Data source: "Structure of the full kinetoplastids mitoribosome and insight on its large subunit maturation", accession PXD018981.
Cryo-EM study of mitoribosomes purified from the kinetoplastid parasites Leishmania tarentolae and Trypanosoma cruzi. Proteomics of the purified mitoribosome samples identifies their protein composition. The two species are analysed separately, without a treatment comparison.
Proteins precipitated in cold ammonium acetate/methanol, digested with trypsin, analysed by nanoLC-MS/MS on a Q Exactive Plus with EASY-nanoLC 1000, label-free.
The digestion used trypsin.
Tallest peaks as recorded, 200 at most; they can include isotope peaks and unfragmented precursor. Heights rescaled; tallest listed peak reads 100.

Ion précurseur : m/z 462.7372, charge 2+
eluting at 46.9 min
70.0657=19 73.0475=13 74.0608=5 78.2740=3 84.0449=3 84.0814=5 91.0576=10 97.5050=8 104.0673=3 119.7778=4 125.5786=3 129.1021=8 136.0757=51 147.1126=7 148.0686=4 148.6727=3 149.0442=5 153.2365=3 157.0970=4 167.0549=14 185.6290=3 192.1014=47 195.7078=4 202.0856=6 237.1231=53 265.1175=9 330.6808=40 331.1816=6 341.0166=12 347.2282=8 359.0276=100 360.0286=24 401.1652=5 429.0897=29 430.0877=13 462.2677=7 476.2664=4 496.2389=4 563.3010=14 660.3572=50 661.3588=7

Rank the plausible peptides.
YTPSESLK
Probability: 99%

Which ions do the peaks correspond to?
70.07 [immonium P]; 74.06 [immonium T]; 84.04 [immonium E-H2O]; 84.08 [immonium K-NH3]; 129.10 [y1-H2O]; 136.08 [immonium Y]; 147.11 [y1]; 237.12 [a2]; 265.12 [b2]; 330.68 [y6^2]; 331.18 [y6^2 iso1]; 347.23 [y3]; 401.17 [int PSES]; 476.27 [y4]; 563.30 [y5]; 660.36 [y6]; 661.36 [y6 iso1]

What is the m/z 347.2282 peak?
m/z 347.2282: y3, the last 3 residues (SLK), charge 1+.

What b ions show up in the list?
b2.

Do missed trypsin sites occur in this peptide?
No site was missed.